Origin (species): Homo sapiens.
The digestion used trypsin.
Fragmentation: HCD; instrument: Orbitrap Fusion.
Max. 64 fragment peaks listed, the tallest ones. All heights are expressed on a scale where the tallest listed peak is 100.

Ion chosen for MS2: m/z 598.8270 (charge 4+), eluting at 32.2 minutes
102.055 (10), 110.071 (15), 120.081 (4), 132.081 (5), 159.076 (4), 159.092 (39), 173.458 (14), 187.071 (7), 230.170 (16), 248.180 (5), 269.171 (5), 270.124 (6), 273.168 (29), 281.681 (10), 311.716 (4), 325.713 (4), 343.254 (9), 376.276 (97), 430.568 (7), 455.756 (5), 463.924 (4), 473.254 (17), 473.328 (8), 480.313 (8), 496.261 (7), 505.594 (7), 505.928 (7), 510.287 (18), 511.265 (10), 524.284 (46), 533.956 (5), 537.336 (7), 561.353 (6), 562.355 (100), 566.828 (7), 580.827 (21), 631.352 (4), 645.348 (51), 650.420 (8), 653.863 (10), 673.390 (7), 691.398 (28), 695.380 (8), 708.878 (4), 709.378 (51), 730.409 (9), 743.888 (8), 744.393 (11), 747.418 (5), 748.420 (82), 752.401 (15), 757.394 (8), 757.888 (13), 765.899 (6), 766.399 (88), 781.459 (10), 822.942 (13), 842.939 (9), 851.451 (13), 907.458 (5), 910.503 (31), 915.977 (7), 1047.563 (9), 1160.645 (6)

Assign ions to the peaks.
Imm-E: 102.055
Imm-H: 110.071
int GE-28: 159.076
Imm-W: 159.092
int GE: 187.071
whole tag: 230.170
b3^2: 269.171
y2-17^2: 273.168
y2^2: 281.681
b4^2: 325.713
b1: 343.254
y1: 376.276
b9^3: 430.568
b6^2: 455.756
b10^3: 473.254
b2: 480.313
b11^3: 511.265
b7^2: 524.284
b3: 537.336
y2: 562.355
b8^2: 580.827
b9^2: 645.348
b4: 650.420
y3-18: 673.390
y3: 691.398
b10^2: 709.378
y4-18: 730.409
y4: 748.420
b11-18^2: 757.394
b11-17^2: 757.888
b11^2: 766.399
b5: 781.459
b12^2: 822.942
b13-17^2: 842.939
b13^2: 851.451
b14-17^2: 907.458
b6: 910.503
b14^2: 915.977
b7: 1047.563
b8: 1160.645

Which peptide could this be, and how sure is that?
(+229.16)-LHGLMEHLEQNLGEWK(+229.16)
Certainty: very strong, 99%

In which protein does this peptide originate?
Dynein axonemal heavy chain 3 (DNAH3, Q8TD57), residues 3432 to 3447.